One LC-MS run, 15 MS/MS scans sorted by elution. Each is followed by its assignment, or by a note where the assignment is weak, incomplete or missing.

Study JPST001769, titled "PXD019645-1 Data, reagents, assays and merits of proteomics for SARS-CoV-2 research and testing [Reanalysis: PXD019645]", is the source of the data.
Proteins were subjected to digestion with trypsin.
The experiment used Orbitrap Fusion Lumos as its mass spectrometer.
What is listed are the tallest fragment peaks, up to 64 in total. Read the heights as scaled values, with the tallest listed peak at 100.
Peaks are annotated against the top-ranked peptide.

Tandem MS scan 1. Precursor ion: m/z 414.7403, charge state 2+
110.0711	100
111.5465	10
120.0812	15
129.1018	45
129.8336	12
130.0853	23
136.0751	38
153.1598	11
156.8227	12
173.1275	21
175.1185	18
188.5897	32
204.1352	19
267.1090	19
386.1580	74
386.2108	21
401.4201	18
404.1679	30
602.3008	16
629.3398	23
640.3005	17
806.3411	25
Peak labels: no assignments
Best match: no peptide assigned
Measured neutral mass: 827.466 Da

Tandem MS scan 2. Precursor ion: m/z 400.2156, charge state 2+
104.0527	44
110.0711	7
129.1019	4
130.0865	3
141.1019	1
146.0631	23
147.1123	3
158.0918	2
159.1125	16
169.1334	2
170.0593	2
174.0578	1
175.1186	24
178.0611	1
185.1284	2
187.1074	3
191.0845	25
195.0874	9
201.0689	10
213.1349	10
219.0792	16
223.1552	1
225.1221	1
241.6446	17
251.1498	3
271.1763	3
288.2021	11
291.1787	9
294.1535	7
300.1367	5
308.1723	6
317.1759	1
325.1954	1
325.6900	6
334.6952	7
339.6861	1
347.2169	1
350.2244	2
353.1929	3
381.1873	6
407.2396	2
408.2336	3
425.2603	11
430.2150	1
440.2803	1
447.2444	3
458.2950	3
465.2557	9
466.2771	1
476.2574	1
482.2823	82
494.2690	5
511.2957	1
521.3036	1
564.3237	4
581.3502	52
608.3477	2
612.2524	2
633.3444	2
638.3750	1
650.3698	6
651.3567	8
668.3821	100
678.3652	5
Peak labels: 104.0527 = imm M | 110.0711 = imm H | 158.0918 = y1-NH3 | 159.1125 = int(SV-CO) | 175.1186 = y1 | 187.1074 = int(SV) | 191.0845 = a2 | 195.0874 = int(GH) | 201.0689 = b2-H2O | 219.0792 = b2 | 223.1552 = int(HL-CO) | 241.6446 = y4++ | 251.1498 = int(HL) | 271.1763 = y2-NH3 | 288.2021 = y2 | 291.1787 = y5++ | 294.1535 = int(VGH) | 300.1367 = b3-H2O | 308.1723 = int(GHL) | 325.6900 = y6-H2O++ | 334.6952 = y6++ | 381.1873 = int(SVGH) | 407.2396 = int(VGHL) | 408.2336 = y3-NH3 | 425.2603 = y3 | 465.2557 = y4-NH3 | 482.2823 = y4 | 564.3237 = y5-NH3 | 581.3502 = y5 | 650.3698 = y6-H2O | 651.3567 = y6-NH3 | 668.3821 = y6
Best match: MSVGHLR (prob. 0.99)
Share of listed intensity explained: 85%; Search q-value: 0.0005; Measured neutral mass: 798.417 Da

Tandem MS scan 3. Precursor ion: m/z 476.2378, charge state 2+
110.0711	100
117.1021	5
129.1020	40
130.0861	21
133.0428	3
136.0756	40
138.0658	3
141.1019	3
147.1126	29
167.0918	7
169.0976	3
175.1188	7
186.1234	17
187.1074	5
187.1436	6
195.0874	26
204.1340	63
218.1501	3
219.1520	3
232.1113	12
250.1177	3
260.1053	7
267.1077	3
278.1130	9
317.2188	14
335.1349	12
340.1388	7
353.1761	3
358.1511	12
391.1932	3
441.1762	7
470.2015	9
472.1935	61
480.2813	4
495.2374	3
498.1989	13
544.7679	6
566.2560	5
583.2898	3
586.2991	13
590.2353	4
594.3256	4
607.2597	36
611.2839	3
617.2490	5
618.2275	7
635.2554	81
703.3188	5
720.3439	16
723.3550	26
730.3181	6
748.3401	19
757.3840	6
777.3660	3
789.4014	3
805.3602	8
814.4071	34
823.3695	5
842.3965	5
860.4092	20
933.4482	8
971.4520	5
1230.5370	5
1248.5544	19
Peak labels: 110.0711 = imm H | 129.1020 = y1-H2O | 130.0861 = y1-NH3 | 136.0756 = imm Y | 147.1126 = y1 | 167.0918 = a2 | 186.1234 = y2-H2O | 187.1074 = y2-NH3 | 195.0874 = b2 | 204.1340 = y2 | 250.1177 = int(YN-CO) | 278.1130 = int(YN) | 317.2188 = y3 | 335.1349 = int(GYN) | 340.1388 = b3-H2O | 358.1511 = b3 | 441.1762 = int(YNY) | 472.1935 = b4 | 480.2813 = y4 | 498.1989 = int(GYNY) | 594.3256 = y5 | 607.2597 = a5 | 617.2490 = b5-H2O | 618.2275 = b5-NH3 | 635.2554 = b5 | 720.3439 = a6 | 748.3401 = b6 | 757.3840 = y6 | 777.3660 = a7 | 805.3602 = b7 | 814.4071 = y7
Best match: HGYNYLGK (prob. 0.99)
Share of listed intensity explained: 77%; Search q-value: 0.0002; Measured neutral mass: 950.461 Da

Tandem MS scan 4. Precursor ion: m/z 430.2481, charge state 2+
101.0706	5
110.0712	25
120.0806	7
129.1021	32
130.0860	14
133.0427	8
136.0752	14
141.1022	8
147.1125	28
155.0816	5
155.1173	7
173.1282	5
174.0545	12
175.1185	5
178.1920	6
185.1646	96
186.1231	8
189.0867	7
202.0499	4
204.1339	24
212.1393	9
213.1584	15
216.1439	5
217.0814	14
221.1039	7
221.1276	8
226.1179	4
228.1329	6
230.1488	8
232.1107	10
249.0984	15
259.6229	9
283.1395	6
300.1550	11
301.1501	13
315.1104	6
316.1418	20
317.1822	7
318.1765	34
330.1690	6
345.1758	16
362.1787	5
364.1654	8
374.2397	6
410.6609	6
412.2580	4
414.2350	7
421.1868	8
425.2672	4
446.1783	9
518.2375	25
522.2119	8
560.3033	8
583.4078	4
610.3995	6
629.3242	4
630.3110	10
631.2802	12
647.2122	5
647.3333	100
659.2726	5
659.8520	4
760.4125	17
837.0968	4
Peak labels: 129.1021 = y1-H2O | 130.0860 = y1-NH3 | 147.1125 = y1 | 185.1646 = a2 | 186.1231 = y2-H2O | 189.0867 = int(SE-CO) | 204.1339 = y2 | 213.1584 = b2 | 217.0814 = int(SE) | 228.1329 = int(LN) | 301.1501 = y3-NH3 | 318.1765 = y3 | 414.2350 = y4-NH3 | 560.3033 = y5 | 629.3242 = y6-H2O | 630.3110 = y6-NH3 | 647.3333 = y6 | 760.4125 = y7
Best match: VISELNGK (prob. 0.95)
Share of listed intensity explained: 54%; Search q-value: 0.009; Measured neutral mass: 858.482 Da

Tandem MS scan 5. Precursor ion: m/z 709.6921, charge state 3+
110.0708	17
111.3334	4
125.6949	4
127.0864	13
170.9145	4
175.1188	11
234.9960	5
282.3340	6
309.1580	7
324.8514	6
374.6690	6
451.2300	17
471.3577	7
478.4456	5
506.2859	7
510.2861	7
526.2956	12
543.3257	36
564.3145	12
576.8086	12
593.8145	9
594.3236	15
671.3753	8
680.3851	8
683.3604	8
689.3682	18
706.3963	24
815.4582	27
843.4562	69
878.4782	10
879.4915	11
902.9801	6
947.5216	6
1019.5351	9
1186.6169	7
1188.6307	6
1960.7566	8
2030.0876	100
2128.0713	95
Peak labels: no assignments
Best match: not identified
Measured neutral mass: 2126.054 Da

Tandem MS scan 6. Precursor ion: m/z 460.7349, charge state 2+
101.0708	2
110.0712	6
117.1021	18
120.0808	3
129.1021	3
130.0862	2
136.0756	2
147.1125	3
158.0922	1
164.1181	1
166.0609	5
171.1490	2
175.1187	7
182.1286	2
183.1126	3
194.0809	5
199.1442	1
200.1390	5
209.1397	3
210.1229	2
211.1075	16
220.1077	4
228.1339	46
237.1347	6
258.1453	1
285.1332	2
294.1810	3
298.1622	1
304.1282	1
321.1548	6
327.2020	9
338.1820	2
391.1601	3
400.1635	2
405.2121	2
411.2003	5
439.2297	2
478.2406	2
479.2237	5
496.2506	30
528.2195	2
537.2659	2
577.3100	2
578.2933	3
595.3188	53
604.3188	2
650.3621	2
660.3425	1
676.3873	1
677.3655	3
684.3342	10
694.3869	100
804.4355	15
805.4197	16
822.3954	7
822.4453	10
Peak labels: 101.0708 = imm Q | 110.0712 = imm H | 120.0808 = imm F | 129.1021 = y1-H2O | 130.0862 = y1-NH3 | 147.1125 = y1 | 209.1397 = a2 | 237.1347 = b2 | 294.1810 = y2 | 405.2121 = y3-NH3 | 411.2003 = y6++ | 537.2659 = y4 | 684.3342 = y5
Best match: VHFDQFK (prob. 0.90)
Share of listed intensity explained: 11%; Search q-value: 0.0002; Measured neutral mass: 919.455 Da

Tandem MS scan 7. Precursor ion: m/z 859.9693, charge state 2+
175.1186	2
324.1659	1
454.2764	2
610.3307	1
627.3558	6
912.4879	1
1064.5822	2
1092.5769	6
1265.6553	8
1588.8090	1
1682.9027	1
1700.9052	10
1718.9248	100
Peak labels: 175.1186 = y1 | 454.2764 = b4 | 610.3307 = y5-NH3 | 627.3558 = y5 | 912.4879 = y8 | 1064.5822 = a11 | 1092.5769 = b11 | 1265.6553 = y12 | 1588.8090 = y15-NH3 | 1718.9248 = prec
Best match: LPSRPGAQGVEPQNLR (prob. 0.90)
Share of listed intensity explained: 91%; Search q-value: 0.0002; Measured neutral mass: 1717.924 Da

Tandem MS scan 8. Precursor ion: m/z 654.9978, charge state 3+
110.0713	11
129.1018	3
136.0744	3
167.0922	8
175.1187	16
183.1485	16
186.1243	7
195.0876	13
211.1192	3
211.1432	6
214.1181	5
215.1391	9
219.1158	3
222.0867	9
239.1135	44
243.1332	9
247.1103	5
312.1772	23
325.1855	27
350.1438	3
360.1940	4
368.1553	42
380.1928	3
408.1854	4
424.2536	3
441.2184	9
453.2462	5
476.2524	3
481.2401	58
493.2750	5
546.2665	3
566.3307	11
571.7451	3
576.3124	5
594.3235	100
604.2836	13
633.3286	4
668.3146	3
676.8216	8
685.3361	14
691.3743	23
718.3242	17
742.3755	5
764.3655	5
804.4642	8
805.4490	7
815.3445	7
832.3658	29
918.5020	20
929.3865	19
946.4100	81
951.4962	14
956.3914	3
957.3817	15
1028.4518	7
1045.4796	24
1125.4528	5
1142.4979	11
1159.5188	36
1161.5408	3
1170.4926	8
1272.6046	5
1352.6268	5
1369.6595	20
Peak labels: 110.0713 = imm H | 136.0744 = imm Y | 175.1187 = y1 | 183.1485 = int(IP-CO) | 186.1243 = int(NV-CO) | 211.1192 = a2 | 211.1432 = int(IP) | 214.1181 = int(NV) | 215.1391 = int(EI-CO) | 239.1135 = b2 | 243.1332 = int(EI) | 312.1772 = y2 | 325.1855 = int(PIN) | 350.1438 = b3-H2O | 368.1553 = b3 | 380.1928 = int(HEI) | 424.2536 = int(PINV) | 441.2184 = y3 | 453.2462 = a4 | 481.2401 = b4 | 493.2750 = int(HEII) | 566.3307 = a5 | 571.7451 = y9-NH3++ | 576.3124 = b5-H2O | 594.3235 = b5 | 604.2836 = y4 | 676.8216 = y11-NH3++ | 685.3361 = y11++ | 691.3743 = b6 | 718.3242 = y5 | 804.4642 = b7 | 815.3445 = y6-NH3 | 832.3658 = y6 | 918.5020 = b8 | 929.3865 = y7-NH3 | 946.4100 = y7 | 1028.4518 = y8-NH3 | 1045.4796 = y8 | 1142.4979 = y9-NH3 | 1159.5188 = y9 | 1272.6046 = y10 | 1352.6268 = y11-NH3 | 1369.6595 = y11
Best match: THEIIPINVNNNYEHR (prob. 0.99)
Share of listed intensity explained: 86%; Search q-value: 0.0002; Measured neutral mass: 1961.972 Da

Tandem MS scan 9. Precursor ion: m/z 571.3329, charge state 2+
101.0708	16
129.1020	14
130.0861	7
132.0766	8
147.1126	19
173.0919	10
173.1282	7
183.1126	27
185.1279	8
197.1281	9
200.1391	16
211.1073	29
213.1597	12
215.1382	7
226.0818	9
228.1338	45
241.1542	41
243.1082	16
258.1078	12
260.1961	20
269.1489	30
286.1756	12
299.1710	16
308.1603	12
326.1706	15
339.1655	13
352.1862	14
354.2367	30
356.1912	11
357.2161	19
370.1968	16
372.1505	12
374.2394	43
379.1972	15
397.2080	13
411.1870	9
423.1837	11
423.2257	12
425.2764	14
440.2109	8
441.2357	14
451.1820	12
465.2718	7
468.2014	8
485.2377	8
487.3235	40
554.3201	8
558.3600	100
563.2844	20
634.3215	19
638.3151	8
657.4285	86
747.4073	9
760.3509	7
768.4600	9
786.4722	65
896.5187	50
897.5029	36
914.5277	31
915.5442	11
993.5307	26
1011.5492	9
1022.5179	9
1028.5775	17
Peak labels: 101.0708 = imm Q | 129.1020 = y1-H2O | 130.0861 = y1-NH3 | 147.1126 = y1 | 185.1279 = int(AL) | 200.1391 = a2 | 211.1073 = b2-NH3 | 228.1338 = b2 | 243.1082 = int(NQ) | 258.1078 = int(QE) | 260.1961 = y2 | 299.1710 = int(ALN) | 339.1655 = b3-NH3 | 356.1912 = b3 | 357.2161 = y3-NH3 | 372.1505 = int(NQE) | 374.2394 = y3 | 485.2377 = b4 | 487.3235 = y4 | 558.3600 = y5 | 638.3151 = b6-NH3 | 657.4285 = y6 | 768.4600 = y7-H2O | 786.4722 = y7 | 896.5187 = y8-H2O | 897.5029 = y8-NH3 | 914.5277 = y8 | 1011.5492 = y9-NH3 | 1028.5775 = y9
Best match: LNQEVALNLK (prob. 0.99)
Share of listed intensity explained: 61%; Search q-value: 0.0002; Measured neutral mass: 1140.651 Da

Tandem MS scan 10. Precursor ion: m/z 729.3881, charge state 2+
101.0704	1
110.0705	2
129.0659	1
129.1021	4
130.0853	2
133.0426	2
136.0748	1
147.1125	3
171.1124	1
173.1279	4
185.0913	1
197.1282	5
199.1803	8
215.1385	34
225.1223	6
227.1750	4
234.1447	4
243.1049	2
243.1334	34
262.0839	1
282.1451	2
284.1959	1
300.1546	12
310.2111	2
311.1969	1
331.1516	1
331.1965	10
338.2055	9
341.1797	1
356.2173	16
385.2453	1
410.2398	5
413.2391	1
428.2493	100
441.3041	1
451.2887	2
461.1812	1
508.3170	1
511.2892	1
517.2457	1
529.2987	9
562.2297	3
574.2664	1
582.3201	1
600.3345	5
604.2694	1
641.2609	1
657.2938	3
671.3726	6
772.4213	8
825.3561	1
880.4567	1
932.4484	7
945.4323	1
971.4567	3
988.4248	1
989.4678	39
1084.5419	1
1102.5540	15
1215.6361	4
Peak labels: 129.1021 = y1-H2O | 130.0853 = y1-NH3 | 133.0426 = imm C(cam) | 147.1125 = y1 | 171.1124 = int(LG) | 185.0913 = int(PS) | 199.1803 = int(IL-CO) | 215.1385 = a2 | 225.1223 = b2-H2O | 227.1750 = int(IL) | 234.1447 = y2 | 243.1334 = b2 | 262.0839 = int(C(cam)T) | 282.1451 = int(PPS) | 284.1959 = int(LLG) | 331.1965 = y3 | 338.2055 = b3-H2O | 341.1797 = int(AATP) | 356.2173 = b3 | 410.2398 = y4-H2O | 428.2493 = y4 | 451.2887 = b4-H2O | 508.3170 = b5-H2O | 511.2892 = y5-H2O | 529.2987 = y5 | 582.3201 = y6-H2O | 600.3345 = y6 | 671.3726 = y7 | 772.4213 = y8 | 932.4484 = y9 | 971.4567 = y10-H2O | 989.4678 = y10 | 1084.5419 = y11-H2O | 1102.5540 = y11 | 1215.6361 = y12
Best match: EILLGC(cam)TAATPPSK (prob. 0.99)
Share of listed intensity explained: 87%; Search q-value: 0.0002; Measured neutral mass: 1456.762 Da

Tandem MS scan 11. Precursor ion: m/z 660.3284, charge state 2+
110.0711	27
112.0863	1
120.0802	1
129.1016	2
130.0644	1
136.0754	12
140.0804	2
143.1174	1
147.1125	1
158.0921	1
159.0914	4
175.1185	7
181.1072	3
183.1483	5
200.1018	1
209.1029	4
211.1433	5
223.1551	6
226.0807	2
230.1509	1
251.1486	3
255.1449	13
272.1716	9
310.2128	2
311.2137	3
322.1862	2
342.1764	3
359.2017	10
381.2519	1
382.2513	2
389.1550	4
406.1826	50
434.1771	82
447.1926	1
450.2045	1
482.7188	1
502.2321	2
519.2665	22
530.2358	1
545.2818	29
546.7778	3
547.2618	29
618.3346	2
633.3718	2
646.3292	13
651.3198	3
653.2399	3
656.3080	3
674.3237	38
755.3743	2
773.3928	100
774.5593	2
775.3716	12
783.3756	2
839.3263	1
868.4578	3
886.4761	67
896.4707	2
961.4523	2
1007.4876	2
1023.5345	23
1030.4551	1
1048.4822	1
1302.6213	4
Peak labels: 110.0711 = imm H | 112.0863 = imm R-NH3 | 158.0921 = y1-NH3 | 159.0914 = imm W | 175.1185 = y1 | 181.1072 = int(AH-CO) | 209.1029 = int(AH) | 223.1551 = int(HI-CO) | 226.0807 = b2 | 251.1486 = int(HI) | 255.1449 = y2-NH3 | 272.1716 = y2 | 322.1862 = int(AHI) | 342.1764 = y3-NH3 | 359.2017 = y3 | 406.1826 = a4 | 434.1771 = b4 | 502.2321 = int(VEWS) | 519.2665 = a5 | 530.2358 = b5-NH3 | 545.2818 = y4 | 547.2618 = b5 | 618.3346 = a6 | 646.3292 = b6 | 651.3198 = prec-H2O++ | 656.3080 = y5-H2O | 674.3237 = y5 | 755.3743 = y6-H2O | 773.3928 = y6 | 775.3716 = b7 | 868.4578 = y7-H2O | 886.4761 = y7 | 961.4523 = b8 | 1023.5345 = y8 | 1048.4822 = b9
Best match: (pyro)-QNAHIVEWSPR (prob. 0.99)
Share of listed intensity explained: 89%; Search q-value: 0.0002; Measured neutral mass: 1318.642 Da

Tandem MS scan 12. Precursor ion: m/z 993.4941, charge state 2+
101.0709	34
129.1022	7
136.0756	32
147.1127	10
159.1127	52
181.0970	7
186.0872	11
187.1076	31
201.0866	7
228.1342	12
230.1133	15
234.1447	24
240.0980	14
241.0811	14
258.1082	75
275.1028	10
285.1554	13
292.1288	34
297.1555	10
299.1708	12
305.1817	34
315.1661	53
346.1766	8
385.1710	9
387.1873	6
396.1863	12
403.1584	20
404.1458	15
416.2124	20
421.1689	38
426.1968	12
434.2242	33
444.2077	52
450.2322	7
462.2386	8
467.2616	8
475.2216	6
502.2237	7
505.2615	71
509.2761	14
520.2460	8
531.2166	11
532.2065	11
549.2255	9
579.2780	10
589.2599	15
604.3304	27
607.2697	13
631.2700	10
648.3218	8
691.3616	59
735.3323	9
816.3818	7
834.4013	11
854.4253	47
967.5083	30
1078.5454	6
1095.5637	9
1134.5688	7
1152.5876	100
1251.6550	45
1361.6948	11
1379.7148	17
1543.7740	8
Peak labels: no assignments
Best match: no reliable match
Measured neutral mass: 1984.974 Da

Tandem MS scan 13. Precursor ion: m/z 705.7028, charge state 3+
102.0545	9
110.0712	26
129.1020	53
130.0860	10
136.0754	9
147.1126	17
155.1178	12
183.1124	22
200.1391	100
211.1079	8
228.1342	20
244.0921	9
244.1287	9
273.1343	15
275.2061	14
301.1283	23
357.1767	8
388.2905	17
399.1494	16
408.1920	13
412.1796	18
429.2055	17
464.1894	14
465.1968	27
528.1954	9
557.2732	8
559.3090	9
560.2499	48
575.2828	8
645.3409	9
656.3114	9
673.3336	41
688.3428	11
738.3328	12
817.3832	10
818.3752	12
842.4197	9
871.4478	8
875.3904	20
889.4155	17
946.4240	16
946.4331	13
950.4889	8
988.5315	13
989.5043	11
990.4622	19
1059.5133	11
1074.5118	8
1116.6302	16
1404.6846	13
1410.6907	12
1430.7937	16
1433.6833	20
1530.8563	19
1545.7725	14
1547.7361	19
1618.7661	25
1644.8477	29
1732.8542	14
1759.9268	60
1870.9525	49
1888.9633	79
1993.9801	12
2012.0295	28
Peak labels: 102.0545 = imm E | 129.1020 = y1-H2O | 130.0860 = y1-NH3 | 147.1126 = y1 | 200.1391 = a2 | 211.1079 = b2-NH3 | 228.1342 = b2 | 275.2061 = y2 | 357.1767 = b3 | 388.2905 = y3 | 871.4478 = y15-NH3++ | 988.5315 = y8 | 1116.6302 = y9 | 1430.7937 = y12 | 1870.9525 = y16-NH3
Best match: NLENDVNSLKDQLEDLKK (prob. 0.99)
Share of listed intensity explained: 29%; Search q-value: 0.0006; Measured neutral mass: 2114.087 Da

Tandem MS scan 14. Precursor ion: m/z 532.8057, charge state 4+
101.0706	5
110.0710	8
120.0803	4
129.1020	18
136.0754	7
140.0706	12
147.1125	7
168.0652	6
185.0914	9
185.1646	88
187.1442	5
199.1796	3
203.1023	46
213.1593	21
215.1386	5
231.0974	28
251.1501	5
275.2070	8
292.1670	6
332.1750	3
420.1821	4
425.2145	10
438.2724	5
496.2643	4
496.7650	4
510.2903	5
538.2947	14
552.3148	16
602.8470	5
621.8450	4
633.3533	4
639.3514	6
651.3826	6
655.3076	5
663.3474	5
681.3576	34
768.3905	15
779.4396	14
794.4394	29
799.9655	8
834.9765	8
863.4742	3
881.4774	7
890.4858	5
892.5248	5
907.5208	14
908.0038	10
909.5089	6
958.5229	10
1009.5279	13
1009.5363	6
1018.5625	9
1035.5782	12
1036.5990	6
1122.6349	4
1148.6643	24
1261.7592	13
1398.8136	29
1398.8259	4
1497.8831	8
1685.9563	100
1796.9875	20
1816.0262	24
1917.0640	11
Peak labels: 101.0706 = imm Q | 110.0710 = imm H | 129.1020 = y1-H2O | 136.0754 = imm Y | 147.1125 = y1 | 185.1646 = a2 | 187.1442 = int(IT-CO) | 203.1023 = int(TE-CO) | 213.1593 = b2 | 215.1386 = int(IT) | 231.0974 = int(TE) | 251.1501 = int(HL) | 275.2070 = y2 | 292.1670 = int(YK) | 332.1750 = y5-H2O++ | 425.2145 = int(STVH) | 438.2724 = y3 | 552.3148 = y4 | 639.3514 = y16+++ | 663.3474 = y5-H2O | 681.3576 = y5 | 794.4394 = y6 | 799.9655 = y13++ | 834.9765 = y14-NH3++ | 890.4858 = y7-NH3 | 907.5208 = y7 | 908.0038 = y15++ | 958.5229 = y16++ | 1018.5625 = y8-NH3 | 1035.5782 = y8 | 1148.6643 = y9 | 1261.7592 = y10 | 1398.8136 = y11 | 1497.8831 = y12 | 1685.9563 = y14 | 1796.9875 = y15-H2O
Best match: VITESTVHLIQLLENYKK (prob. 0.99)
Share of listed intensity explained: 75%; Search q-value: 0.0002; Measured neutral mass: 2127.194 Da

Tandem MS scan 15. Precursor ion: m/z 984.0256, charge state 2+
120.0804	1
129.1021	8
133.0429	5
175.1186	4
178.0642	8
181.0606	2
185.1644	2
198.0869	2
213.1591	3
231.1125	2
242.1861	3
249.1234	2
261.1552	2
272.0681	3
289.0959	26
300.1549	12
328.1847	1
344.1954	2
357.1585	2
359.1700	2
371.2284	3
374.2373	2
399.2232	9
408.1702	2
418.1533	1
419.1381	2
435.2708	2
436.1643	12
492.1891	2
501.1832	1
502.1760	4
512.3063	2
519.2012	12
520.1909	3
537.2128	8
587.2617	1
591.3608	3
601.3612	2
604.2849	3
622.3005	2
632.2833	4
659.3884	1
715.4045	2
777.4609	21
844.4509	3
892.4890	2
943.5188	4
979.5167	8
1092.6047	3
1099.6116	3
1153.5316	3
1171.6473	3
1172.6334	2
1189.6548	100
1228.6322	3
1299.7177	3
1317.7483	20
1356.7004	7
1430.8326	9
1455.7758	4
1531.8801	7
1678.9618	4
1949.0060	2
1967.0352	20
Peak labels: 120.0804 = imm F | 133.0429 = a1 | 175.1186 = y1 | 231.1125 = int(FT-H2O) | 242.1861 = int(LK) | 249.1234 = int(FT) | 272.0681 = b2-NH3 | 289.0959 = b2 | 408.1702 = a3 | 418.1533 = b3-H2O | 419.1381 = b3-NH3 | 435.2708 = y3 | 436.1643 = b3 | 519.2012 = b4-H2O | 520.1909 = b4-NH3 | 537.2128 = b4 | 591.3608 = y5 | 632.2833 = b5-H2O | 777.4609 = y7 | 892.4890 = y8 | 979.5167 = y9 | 1092.6047 = y10 | 1171.6473 = y11-H2O | 1172.6334 = y11-NH3 | 1189.6548 = y11 | 1317.7483 = y12 | 1430.8326 = y13 | 1531.8801 = y14 | 1678.9618 = y15 | 1967.0352 = prec
Best match: C(cam)QFTLKPISDSVGVFLR (prob. 0.99)
Share of listed intensity explained: 72%; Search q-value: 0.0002; Measured neutral mass: 1966.037 Da